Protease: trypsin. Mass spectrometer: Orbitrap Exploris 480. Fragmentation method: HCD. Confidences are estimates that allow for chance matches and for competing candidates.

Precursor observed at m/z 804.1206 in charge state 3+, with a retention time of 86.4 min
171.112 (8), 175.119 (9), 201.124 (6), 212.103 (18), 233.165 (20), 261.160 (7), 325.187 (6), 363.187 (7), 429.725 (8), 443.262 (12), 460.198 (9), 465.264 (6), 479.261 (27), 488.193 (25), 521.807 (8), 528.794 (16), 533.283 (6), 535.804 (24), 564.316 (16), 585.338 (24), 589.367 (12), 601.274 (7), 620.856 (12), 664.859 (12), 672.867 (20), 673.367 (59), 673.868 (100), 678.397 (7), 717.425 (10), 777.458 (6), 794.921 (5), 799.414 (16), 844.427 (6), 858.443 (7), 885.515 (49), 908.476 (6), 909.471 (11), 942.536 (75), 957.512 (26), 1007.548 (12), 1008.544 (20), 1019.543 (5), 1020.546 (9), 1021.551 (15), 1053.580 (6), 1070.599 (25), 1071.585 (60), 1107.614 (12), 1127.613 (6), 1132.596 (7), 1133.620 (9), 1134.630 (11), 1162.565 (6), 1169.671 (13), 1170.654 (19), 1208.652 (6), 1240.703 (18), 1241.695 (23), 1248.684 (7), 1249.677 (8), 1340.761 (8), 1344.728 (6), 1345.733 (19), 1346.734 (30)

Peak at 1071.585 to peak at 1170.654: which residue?
Difference 99.069, in line with valine (V) (residue mass 99.068).

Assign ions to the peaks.
175.119: y_1
589.367: y_5
717.425: y_6
885.515: y_8
443.262: y_8^2
942.536: y_9
1071.585: y_10
1170.654: y_11
1241.695: y_12
1340.761: y_13
533.283: b_5
858.443: b_8
429.725: b_8^2
957.512: b_9
479.261: b_9^2
1070.599: b_10
535.804: b_10^2
1169.671: b_11
585.338: b_11^2
1240.703: b_12
620.856: b_12^2
1053.580: b_10-NH3
171.112: VA internal
201.124: TV internal

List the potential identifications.
IPQGHPLDVIVAVEGPAQTLTVR
Confidence in the match: 99%
Could also be: -

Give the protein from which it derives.
Transmembrane protein (Pden_2733, A1B5M3), residues 65 to 87.